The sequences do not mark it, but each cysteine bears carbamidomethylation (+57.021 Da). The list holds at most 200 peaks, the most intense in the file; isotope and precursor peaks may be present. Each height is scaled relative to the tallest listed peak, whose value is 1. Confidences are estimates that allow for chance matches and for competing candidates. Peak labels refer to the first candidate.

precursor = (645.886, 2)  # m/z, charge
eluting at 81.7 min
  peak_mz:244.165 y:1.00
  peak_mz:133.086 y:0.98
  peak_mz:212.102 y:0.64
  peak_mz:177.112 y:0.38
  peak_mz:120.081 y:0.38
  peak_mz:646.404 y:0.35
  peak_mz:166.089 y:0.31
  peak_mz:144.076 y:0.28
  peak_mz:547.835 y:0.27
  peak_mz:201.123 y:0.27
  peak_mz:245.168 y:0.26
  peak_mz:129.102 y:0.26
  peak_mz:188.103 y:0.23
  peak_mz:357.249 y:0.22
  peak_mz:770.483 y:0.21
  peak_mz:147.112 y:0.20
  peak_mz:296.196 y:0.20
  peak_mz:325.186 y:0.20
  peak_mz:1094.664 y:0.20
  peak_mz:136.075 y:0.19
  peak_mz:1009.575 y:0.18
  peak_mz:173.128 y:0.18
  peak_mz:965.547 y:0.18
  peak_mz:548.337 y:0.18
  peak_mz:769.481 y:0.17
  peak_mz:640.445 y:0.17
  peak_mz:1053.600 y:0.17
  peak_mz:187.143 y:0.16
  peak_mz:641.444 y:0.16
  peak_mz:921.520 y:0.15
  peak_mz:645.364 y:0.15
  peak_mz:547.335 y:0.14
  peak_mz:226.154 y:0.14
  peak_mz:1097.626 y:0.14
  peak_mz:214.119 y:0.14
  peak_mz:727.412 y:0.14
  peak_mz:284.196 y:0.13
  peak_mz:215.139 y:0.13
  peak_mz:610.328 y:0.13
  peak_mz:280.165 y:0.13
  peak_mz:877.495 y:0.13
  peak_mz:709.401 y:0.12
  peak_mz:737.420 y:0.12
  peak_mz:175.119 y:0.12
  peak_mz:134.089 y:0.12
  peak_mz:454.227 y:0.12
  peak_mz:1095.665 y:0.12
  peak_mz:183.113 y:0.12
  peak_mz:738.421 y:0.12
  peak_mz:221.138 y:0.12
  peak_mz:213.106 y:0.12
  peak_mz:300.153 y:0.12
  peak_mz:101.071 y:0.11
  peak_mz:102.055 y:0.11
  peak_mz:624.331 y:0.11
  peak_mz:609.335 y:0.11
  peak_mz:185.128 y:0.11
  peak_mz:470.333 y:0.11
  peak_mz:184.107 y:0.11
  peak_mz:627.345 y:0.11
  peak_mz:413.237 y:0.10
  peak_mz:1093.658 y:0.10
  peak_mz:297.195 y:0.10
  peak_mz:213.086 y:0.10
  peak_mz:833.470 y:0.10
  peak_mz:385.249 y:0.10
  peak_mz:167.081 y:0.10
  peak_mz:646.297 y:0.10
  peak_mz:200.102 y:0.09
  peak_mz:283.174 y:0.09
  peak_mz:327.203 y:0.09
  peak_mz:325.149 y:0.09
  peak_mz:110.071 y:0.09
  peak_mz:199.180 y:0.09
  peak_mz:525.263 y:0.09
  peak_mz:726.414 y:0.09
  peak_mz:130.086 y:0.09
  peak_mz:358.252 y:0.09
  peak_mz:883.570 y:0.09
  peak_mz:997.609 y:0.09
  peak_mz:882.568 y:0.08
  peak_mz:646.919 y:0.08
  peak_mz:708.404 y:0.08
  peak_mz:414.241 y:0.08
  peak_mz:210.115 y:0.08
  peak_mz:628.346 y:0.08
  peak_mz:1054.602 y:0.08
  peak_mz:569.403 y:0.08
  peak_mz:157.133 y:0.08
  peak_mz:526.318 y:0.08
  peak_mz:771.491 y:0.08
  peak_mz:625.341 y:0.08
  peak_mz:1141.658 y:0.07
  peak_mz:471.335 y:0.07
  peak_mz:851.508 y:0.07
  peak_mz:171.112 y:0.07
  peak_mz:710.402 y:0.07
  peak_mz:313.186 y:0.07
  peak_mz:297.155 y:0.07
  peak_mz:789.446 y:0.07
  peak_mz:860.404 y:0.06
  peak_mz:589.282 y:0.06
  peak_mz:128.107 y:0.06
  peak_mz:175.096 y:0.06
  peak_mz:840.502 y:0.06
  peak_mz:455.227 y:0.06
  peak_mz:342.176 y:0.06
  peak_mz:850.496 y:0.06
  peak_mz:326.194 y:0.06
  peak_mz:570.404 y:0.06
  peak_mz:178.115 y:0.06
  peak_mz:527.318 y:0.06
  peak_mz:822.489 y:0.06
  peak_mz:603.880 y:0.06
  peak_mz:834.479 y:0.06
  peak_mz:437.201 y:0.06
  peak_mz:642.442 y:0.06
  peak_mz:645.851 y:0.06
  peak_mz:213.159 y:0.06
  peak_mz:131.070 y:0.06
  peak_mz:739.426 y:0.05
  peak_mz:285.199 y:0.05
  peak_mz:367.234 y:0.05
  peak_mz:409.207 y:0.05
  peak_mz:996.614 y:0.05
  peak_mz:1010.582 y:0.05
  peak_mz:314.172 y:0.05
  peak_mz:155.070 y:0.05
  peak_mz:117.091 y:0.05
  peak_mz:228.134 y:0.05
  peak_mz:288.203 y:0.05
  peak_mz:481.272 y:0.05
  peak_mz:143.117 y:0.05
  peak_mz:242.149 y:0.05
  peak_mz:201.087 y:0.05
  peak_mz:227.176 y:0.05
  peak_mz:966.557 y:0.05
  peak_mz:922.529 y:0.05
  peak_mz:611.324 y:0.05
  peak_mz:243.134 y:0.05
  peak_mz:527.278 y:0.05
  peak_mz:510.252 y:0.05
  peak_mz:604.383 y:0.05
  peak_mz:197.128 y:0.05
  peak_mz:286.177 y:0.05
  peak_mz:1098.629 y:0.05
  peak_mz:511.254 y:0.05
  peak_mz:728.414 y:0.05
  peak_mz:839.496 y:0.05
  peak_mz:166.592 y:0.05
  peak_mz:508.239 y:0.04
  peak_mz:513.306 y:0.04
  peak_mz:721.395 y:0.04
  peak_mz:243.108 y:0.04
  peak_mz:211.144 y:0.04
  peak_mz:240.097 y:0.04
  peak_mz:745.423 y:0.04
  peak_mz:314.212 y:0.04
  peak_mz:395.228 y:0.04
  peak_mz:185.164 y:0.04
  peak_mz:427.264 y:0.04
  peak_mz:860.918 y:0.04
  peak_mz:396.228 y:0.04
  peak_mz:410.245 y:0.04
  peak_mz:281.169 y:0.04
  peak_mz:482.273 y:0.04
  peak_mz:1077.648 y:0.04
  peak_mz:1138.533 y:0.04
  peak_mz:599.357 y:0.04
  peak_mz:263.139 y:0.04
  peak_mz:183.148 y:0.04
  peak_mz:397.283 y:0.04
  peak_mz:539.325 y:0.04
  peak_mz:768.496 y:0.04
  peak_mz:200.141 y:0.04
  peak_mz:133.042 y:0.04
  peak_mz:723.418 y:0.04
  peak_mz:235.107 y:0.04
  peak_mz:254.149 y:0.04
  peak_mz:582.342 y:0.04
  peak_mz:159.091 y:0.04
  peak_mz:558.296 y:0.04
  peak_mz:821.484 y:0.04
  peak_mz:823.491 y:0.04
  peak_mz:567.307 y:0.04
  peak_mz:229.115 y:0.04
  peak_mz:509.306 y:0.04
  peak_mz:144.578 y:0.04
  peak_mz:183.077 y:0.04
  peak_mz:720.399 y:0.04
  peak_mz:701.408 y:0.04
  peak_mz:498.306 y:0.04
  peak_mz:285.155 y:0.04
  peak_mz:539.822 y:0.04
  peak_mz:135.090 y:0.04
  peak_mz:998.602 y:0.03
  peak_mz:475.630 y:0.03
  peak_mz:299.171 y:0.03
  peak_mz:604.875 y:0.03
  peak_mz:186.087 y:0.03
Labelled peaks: no assignments
Candidates, best first: unidentified
Measured neutral mass: 1289.757 Da

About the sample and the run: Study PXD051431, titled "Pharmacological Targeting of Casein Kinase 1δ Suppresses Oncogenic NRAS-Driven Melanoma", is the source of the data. Sampled organism(s): Homo sapiens. Recorded for this sample: material: cells; treatment: bait: FLAG-S-USP46; extract: tandem affinity purification (anti-FLAG then S-protein). The enzyme used for digestion was trypsin. How were the spectra acquired? On Q Exactive, using HCD.